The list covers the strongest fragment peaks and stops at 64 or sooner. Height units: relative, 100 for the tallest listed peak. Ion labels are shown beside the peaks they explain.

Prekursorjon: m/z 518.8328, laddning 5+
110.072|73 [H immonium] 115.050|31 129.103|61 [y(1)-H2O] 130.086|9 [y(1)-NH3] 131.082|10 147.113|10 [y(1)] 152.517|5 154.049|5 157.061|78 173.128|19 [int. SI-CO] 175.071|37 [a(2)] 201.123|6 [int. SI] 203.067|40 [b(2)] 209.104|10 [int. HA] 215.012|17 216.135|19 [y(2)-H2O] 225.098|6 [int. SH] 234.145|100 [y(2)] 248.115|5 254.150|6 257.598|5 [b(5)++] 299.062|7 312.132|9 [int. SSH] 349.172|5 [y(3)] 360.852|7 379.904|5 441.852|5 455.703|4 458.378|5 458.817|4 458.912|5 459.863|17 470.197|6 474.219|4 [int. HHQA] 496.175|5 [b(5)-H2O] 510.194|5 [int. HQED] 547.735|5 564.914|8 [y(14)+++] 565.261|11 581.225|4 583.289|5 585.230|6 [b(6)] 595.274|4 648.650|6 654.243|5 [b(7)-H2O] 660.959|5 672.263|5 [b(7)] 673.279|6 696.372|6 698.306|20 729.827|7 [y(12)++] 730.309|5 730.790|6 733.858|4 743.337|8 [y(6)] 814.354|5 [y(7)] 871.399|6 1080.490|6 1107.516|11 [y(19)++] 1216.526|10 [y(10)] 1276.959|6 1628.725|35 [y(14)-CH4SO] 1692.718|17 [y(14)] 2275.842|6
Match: SDSSHASIISM(ox)NQHHQAHQEDSK
Chance of being right: 0.99
Mods: oxidation on M11
Monoisotopic mass: 2589.1262 Da
Matched intensity: 62%
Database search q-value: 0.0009

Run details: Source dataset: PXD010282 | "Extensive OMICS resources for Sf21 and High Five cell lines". Species listed for the study: Spodoptera frugiperda and Trichoplusia ni. Sample conditions: strain: Sf21; material: cells; extract: tryptic peptides, high pH reversed-phase prefractionated; method: MaxQuant Andromeda peak list, HCD FTMS. Digested with trypsin. Peaks come from MaxQuant's processed lists, in which most multiply charged fragments are given as 1+.